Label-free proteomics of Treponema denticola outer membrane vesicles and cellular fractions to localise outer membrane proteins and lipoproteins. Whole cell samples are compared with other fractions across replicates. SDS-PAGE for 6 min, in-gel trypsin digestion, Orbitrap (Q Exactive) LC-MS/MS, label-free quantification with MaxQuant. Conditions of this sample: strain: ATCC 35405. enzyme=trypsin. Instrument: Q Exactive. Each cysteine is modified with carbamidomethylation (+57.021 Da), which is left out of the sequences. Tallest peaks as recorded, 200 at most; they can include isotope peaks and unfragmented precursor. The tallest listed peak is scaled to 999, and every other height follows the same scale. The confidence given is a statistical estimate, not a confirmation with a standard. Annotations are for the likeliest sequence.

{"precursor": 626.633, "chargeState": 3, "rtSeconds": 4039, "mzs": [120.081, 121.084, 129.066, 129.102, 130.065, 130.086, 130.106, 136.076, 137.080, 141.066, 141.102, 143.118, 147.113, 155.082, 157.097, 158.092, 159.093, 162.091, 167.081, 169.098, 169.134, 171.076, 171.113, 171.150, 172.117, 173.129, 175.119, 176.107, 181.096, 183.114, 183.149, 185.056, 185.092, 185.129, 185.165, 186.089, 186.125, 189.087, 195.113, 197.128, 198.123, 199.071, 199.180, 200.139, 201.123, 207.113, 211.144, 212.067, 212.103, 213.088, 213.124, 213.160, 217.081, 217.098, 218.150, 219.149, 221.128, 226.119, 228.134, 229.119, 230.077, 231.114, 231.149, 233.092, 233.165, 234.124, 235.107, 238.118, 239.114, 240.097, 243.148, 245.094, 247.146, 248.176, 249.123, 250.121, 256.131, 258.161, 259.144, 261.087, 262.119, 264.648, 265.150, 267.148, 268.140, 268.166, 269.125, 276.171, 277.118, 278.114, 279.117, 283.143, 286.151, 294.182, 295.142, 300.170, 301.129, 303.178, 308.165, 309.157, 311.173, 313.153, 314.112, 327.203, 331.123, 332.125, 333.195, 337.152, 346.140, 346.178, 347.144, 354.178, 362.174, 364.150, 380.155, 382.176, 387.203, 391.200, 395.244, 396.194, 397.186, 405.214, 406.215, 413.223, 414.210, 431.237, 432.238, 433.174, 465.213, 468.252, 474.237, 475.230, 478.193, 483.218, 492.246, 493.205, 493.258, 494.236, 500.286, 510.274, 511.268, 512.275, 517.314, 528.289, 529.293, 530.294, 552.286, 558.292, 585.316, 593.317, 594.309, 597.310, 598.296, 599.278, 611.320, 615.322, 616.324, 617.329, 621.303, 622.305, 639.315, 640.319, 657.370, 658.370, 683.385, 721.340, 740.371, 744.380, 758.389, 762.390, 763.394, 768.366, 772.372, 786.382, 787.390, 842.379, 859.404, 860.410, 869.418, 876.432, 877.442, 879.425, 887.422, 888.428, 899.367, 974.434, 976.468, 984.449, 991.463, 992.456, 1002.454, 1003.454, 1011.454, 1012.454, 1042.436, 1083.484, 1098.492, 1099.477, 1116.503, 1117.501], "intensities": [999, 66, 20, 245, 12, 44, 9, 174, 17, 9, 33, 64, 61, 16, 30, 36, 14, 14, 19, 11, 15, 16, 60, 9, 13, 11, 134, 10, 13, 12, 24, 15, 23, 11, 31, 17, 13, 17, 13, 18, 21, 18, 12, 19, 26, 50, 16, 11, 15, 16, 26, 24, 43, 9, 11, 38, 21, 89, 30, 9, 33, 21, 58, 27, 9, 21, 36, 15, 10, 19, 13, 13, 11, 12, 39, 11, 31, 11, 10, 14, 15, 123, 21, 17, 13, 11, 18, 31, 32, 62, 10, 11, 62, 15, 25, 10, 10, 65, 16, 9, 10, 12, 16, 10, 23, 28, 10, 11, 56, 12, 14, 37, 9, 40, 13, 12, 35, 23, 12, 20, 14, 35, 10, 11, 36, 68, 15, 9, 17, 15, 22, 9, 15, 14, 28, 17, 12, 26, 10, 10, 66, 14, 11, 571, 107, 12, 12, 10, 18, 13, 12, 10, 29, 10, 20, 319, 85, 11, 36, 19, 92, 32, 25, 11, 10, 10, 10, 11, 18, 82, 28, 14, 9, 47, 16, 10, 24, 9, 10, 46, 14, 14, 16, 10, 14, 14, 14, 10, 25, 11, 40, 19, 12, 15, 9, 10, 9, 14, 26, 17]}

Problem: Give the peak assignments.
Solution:
| m/z | ion |
|---|---|
| 175.119 | y1 |
| 303.178 | y2 |
| 431.237 | y3 |
| 528.289 | y4 |
| 264.648 | y4²⁺ |
| 615.322 | y5 |
| 308.165 | y5²⁺ |
| 762.390 | y6 |
| 876.432 | y7 |
| 991.463 | y8 |
| 276.171 | b2 |
| 405.214 | b3 |
| 492.246 | b4 |
| 639.315 | b5 |
| 786.382 | b6 |
| 1002.454 | b8 |
| 1116.503 | b9 |
| 158.092 | y1-NH3 |
| 286.151 | y2-NH3 |
| 413.223 | y3-H2O |
| 414.210 | y3-NH3 |
| 511.268 | y4-NH3 |
| 597.310 | y5-H2O |
| 598.296 | y5-NH3 |
| 744.380 | y6-H2O |
| 859.404 | y7-NH3 |
| 974.434 | y8-NH3 |
| 258.161 | b2-H2O |
| 259.144 | b2-NH3 |
| 387.203 | b3-H2O |
| 474.237 | b4-H2O |
| 621.303 | b5-H2O |
| 768.366 | b6-H2O |
| 869.418 | b7-H2O |
| 984.449 | b8-H2O |
| 1098.492 | b9-H2O |
| 1099.477 | b9-NH3 |
| 248.176 | a2 |
| 611.320 | a5 |
| 758.389 | a6 |
| 157.097 | int SP-CO |
| 167.081 | int SP-H2O |
| 185.092 | int SP |
| 189.087 | int ES-CO |
| 198.123 | int PQ-CO |
| 199.071 | int ES-H2O |
| 207.113 | int SF-CO |
| 217.081 | int ES |
| 217.098 | int SF-H2O |
| 221.128 | int FT-CO |
| 226.119 | int PQ |
| 230.077 | int DN |
| 231.114 | int FT-H2O |
| 234.124 | int NF-CO |
| 235.107 | int SF |
| 249.123 | int FT |
| 262.119 | int NF |
| 267.148 | int FF-CO |
| 277.118 | int FE |
| 295.142 | int FF |
| 313.153 | int SPQ |
| 331.123 | int TDN |
| 346.140 | int FES-H2O |
| 354.178 | int PQQ |
| 364.150 | int FES |
| 382.176 | int SFF |
| 396.194 | int FFT |
| 478.193 | int FTDN |
| 120.081 | imm. F |
| 121.084 | imm. F iso1 |
| 265.150 | y4²⁺ iso1 |
| 347.144 | int FES-H2O iso1 |
| 406.215 | b3 iso1 |
| 432.238 | y3 iso1 |
| 512.275 | y4-NH3 iso1 |
| 529.293 | y4 iso1 |
| 530.294 | y4 iso2 |
| 616.324 | y5 iso1 |
| 617.329 | y5 iso2 |
| 622.305 | b5-H2O iso1 |
| 640.319 | b5 iso1 |
| 763.394 | y6 iso1 |
| 787.390 | b6 iso1 |
| 860.410 | y7-NH3 iso1 |
| 877.442 | y7 iso1 |
| 1003.454 | b8 iso1 |
| 1117.501 | b9 iso1 |

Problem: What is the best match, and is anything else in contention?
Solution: KFESFFTDNFSPQQR (0.99)

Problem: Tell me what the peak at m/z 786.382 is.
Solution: The ion observed at m/z 786.382 is b6. It represents the first 6 residues (KFESFF), charge 1+.

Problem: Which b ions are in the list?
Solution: b2, b3, b4, b5, b6, b8 and b9.

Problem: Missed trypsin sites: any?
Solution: 1 found, after K1.

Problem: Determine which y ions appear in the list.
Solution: y1, y2, y3, y4, y5, y6, y7 and y8.